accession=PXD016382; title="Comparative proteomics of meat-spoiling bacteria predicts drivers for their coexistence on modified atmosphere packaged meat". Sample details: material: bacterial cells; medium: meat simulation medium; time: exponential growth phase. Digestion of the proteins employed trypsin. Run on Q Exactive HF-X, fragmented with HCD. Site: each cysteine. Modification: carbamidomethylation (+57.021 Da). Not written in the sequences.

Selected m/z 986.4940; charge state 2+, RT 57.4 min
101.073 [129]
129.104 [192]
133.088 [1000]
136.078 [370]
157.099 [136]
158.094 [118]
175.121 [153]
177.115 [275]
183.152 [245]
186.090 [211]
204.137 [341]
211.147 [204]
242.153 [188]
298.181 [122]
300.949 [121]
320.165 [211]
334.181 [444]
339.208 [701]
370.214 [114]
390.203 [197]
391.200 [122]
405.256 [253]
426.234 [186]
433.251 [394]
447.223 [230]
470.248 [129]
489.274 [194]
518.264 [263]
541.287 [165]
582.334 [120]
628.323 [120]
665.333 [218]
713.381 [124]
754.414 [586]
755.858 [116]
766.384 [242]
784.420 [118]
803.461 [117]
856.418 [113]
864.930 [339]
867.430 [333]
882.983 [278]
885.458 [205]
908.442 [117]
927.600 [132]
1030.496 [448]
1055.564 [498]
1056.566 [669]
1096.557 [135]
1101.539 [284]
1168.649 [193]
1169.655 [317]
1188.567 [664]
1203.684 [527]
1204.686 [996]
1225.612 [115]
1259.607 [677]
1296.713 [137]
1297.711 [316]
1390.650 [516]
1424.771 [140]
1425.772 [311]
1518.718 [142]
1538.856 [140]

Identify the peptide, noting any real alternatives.
GVSPLQMASAYTTFANEGK
Estimated probability: 99%

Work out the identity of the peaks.
mz,ion
204.137,y(2)
447.223,y(4)
518.264,y(5)
665.333,y(6)
766.384,y(7)
867.430,y(8)
1030.496,y(9)
1101.539,y(10)
1188.567,y(11)
1259.607,y(12)
1390.650,y(13)
1518.718,y(14)
864.930,y(16)(2+)
908.442,y(17)(2+)
157.099,b(2)
582.334,b(6)
713.381,b(7)
784.420,b(8)
856.418,y(16)-NH3(2+)
129.104,a(2)
298.181,SPL internal
320.165,TFA internal
339.208,PLQ internal
470.248,PLQM internal
541.287,PLQMA internal
628.323,PLQMAS internal
101.073,imm. Q
136.078,imm. Y

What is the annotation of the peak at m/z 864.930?
The m/z 864.930 peak is y(16)(2+), meaning the last 16 residues (PLQMASAYTTFANEGK), charge 2+.

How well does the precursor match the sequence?
We calculate m/z 986.4777, so the error is +16.6 ppm.